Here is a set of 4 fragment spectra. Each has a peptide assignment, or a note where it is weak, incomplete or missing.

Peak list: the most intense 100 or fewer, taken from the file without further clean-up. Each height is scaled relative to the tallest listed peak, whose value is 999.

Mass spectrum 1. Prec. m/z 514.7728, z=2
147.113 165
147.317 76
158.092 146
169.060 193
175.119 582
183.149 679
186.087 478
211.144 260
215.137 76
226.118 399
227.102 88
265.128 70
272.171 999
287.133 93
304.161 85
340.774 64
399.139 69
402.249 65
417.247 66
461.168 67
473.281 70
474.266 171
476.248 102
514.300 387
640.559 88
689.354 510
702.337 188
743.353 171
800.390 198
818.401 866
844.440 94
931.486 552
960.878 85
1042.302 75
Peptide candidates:
  PLESQGIER, 99%
Elemental formula: C43H73N13O16
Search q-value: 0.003
Source protein: Mediator of RNA polymerase II transcription subunit 7 (MED7, O43513)
Position in protein: 58-66
Precursor neutral mass: 1027.531 Da
Marked peaks:
* 158.092 = y1-NH3
* 175.119 = y1
* 183.149 = a2
* 186.087 = internal-QG
* 211.144 = b2
* 287.133 = y2-NH3
* 304.161 = y2
* 417.247 = y3
* 474.266 = y4
* 689.354 = y6
* 800.390 = y7-H2O
* 818.401 = y7
* 931.486 = y8

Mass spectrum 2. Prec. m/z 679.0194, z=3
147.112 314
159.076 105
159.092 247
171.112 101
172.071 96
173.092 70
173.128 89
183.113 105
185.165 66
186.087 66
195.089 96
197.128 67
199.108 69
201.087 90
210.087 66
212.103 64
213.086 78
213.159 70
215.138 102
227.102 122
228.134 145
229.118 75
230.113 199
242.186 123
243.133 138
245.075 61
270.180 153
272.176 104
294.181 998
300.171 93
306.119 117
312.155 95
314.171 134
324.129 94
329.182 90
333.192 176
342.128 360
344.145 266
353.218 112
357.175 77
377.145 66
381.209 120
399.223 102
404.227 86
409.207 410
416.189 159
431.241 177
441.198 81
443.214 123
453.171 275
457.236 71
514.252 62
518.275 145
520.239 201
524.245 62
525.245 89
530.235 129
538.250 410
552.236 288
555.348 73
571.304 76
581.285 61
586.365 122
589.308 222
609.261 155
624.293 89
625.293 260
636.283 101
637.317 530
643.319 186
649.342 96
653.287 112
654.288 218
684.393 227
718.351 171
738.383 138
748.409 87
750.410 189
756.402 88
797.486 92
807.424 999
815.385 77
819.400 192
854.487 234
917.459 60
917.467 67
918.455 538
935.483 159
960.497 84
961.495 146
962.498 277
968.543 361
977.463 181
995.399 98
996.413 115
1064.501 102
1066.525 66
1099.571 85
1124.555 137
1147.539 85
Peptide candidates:
  LKLEAELGN[+0.9840]MQGLVEDFK, 60%
  LKLEAELGNMQGLVEDFK at M+1, 35%
Source protein: Keratin, type II cytoskeletal 8 (KRT8, P05787)
Position in protein: 159-176
Precursor neutral mass: 2034.036 Da
Marked peaks for the leading candidate:
* 147.112 = y1
* 242.186 = b2
* 270.180 = internal-GLV
* 294.181 = y2
* 314.171 = internal-LEA
* 344.145 = internal-VED
* 399.223 = internal-GLVE
* 409.207 = y3
* 443.214 = internal-LEAE
* 520.239 = y4-H2O
* 525.245 = y9-NH3++
* 538.250 = y4
* 555.348 = b5
* 637.317 = y5
* 643.319 = b12++
* 684.393 = b6
* 750.410 = y6
* 797.486 = b7
* 807.424 = y7
* 854.487 = b8
* 917.467 = y8-H2O
* 918.455 = y8-NH3
* 935.483 = y8
* 1066.525 = y9

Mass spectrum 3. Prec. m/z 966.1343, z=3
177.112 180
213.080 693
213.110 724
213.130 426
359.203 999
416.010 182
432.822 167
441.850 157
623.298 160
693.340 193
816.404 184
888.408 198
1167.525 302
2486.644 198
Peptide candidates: no confident match
Precursor neutral mass: 2895.381 Da

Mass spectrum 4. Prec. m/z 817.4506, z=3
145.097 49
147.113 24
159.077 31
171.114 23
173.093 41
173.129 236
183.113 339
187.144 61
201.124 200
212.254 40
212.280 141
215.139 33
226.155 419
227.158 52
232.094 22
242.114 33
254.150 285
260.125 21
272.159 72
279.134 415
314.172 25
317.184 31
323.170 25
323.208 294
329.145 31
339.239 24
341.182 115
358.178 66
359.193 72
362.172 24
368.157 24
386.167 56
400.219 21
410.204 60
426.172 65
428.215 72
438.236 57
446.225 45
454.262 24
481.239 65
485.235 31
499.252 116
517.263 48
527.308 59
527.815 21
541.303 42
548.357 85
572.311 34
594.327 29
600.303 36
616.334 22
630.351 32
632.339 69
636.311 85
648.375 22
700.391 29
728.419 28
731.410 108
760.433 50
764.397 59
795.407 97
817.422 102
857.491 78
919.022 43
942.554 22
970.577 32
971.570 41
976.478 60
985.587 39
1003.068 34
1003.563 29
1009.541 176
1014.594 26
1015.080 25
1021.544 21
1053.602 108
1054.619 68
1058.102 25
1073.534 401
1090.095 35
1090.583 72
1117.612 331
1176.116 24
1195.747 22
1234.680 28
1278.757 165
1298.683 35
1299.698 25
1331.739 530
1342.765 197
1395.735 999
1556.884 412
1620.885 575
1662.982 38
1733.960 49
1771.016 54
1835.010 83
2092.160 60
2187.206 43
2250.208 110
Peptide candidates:
  VTASSGITIPKPPKPPDKPLM[+15.9949]PY, 99%
Elemental formula: C113H184N26O32S
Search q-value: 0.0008
Source protein: SWI/SNF-related matrix-associated actin-dependent regulator of chromatin subfamily E member 1 (SMARCE1, Q969G3)
Position in protein: 51-73
Precursor neutral mass: 2449.330 Da
Marked peaks:
* 145.097 = internal-TA-CO
* 159.077 = internal-AS
* 171.114 = internal-GI
* 173.093 = internal-TA
* 173.129 = a2
* 183.113 = b2-H2O
* 187.144 = internal-IT-CO
* 201.124 = b2
* 215.139 = internal-IT
* 226.155 = internal-PK
* 227.158 = internal-PK isotope
* 232.094 = internal-SSG
* 242.114 = internal-TAS-H2O
* 254.150 = b3-H2O
* 260.125 = internal-TAS
* 272.159 = b3
* 279.134 = y2
* 323.208 = internal-PKP
* 339.239 = internal-IPK
* 341.182 = b4-H2O
* 358.178 = internal-PLM[+15.9949]
* 359.193 = b4
* 362.172 = y3-CH4SO
* 426.172 = y3
* 428.215 = b5-H2O
* 438.236 = internal-KPPD
* 446.225 = b5
* 485.235 = b6-H2O
* 548.357 = internal-PKPPK
* 572.311 = y5-CH4SO
* 616.334 = b7
* 632.339 = internal-PPKPPD
* 636.311 = y5
* 648.375 = internal-PPDKPL
* 764.397 = y6
* 976.478 = y8
* 1003.068 = y18++
* 1003.563 = y18++ isotope
* 1009.541 = y9-CH4SO
* 1058.102 = y20-CH4SO++
* 1073.534 = y9
* 1090.095 = y20++
* 1176.116 = y22++
* 1234.680 = y11-CH4SO
* 1298.683 = y11
* 1331.739 = y12-CH4SO
* 1395.735 = y12
* 1556.884 = y14-CH4SO
* 1620.885 = y14
* 1733.960 = y15
* 1771.016 = y16-CH4SO
* 1835.010 = y16
* 2092.160 = y19
* 2250.208 = y21

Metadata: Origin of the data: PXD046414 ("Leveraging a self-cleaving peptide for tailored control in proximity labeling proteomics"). The sample analysed here came from Homo sapiens. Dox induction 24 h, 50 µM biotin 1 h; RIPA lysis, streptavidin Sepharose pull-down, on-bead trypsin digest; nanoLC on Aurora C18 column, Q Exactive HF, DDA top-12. Protease for the digest: trypsin. What were the spectra measured on? Q Exactive HF. These are deconvoluted peaks, so an ion of higher charge, the precursor included, can appear at its 1+ m/z.